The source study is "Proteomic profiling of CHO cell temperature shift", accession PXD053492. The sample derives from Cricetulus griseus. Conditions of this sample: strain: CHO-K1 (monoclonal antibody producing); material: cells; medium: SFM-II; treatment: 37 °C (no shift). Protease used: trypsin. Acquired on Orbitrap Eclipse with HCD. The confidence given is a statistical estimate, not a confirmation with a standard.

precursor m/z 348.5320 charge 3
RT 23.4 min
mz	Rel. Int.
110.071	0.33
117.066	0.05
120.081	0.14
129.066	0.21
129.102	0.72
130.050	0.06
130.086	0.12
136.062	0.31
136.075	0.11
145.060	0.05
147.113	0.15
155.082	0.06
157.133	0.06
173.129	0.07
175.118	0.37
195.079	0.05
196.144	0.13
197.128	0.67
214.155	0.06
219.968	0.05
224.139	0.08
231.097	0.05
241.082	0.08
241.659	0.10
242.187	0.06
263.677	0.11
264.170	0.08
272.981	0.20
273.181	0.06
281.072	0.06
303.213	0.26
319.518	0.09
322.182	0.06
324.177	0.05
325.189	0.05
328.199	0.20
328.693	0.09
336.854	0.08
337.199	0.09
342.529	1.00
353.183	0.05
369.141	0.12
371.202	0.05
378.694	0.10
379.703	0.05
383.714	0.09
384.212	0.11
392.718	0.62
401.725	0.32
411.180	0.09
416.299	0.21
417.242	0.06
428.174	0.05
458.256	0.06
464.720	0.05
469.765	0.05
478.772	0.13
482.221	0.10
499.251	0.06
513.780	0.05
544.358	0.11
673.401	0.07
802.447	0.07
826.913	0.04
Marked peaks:
175.118	y1
214.155	a2
224.139	b2-H2O
242.187	int(IK)
264.170	y4-NH3++
303.213	y2
328.199	y5-H2O++
328.693	y5-NH3++
337.199	y5++
342.529	precursor-H2O+++
353.183	b3-H2O
392.718	y6-H2O++
401.725	y6++
416.299	y3
482.221	b4-H2O
544.358	y4
673.401	y5
802.447	y6
Ranked matches:
#1 QIEEQIKR (confidence 0.99)
Modifications: none; Formula: C44H78N14O15; Theoretical neutral mass: 1042.5771 Da; Mass error: -2.8 ppm; Cleavages seen: 6 of 7; Order taken from the database: Q1-I2